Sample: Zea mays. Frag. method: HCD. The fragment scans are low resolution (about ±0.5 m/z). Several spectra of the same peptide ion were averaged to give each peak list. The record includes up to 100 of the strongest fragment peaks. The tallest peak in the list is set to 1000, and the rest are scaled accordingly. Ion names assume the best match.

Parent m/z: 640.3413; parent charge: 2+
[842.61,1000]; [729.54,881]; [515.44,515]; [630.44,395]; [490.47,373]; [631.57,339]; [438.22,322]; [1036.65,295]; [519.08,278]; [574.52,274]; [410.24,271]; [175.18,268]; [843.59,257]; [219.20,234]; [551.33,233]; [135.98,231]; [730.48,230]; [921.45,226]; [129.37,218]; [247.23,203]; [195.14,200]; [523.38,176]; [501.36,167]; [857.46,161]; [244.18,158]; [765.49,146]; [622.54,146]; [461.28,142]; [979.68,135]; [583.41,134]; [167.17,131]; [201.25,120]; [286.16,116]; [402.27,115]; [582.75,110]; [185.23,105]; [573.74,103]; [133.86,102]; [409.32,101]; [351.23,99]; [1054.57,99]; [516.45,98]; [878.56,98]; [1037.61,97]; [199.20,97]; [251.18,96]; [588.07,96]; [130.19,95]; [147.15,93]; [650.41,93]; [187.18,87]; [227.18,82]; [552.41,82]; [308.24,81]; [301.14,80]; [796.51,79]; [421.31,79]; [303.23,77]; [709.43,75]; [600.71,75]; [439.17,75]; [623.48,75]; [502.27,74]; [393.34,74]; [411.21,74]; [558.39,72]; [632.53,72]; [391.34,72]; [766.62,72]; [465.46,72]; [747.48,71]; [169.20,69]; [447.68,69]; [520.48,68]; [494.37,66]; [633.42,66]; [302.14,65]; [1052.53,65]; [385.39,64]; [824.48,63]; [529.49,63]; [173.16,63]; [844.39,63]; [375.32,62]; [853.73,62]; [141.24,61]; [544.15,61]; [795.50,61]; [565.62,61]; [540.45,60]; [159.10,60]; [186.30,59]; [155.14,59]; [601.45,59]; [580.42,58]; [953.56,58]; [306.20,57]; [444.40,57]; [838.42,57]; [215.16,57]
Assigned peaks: 175.18 [y1 +R], 303.23 [y2 +Q], 402.27 [y3 +V], 515.44 [y4 +L], 630.44 [y5 +D], 729.54 [y6 +V], 842.61 [y7 +L], 979.68 [y8 +H], 490.47 [y8^2], 1036.65 [y9 +G], 519.08 [y9^2], 244.18 [b2 +DQ], 301.14 [b3 +G], 438.22 [b4 +H], 551.33 [b5 +L], 650.41 [b6 +V], 765.49 [b7 +D], 878.56 [b8 +L], 385.39 [y3-NH3], 824.48 [y7-H2O], 227.18 [b2-NH3], 421.31 [b4-NH3], 747.48 [b7-H2O], 410.24 [a4], 523.38 [a5], 439.17 [b4 isotope], 516.45 [y4 isotope], 552.41 [b5 isotope], 730.48 [y6 isotope], 766.62 [b7 isotope], 843.59 [y7 isotope], 1037.61 [y9 isotope]
Peptide candidates:
1) DQGHLVDLVQR [99%]
Molecular formula: C54H90N18O18
Theoretical neutral mass: 1278.6680 Da
Cleavages seen: 9 of 10
Order taken from the database: D1-Q2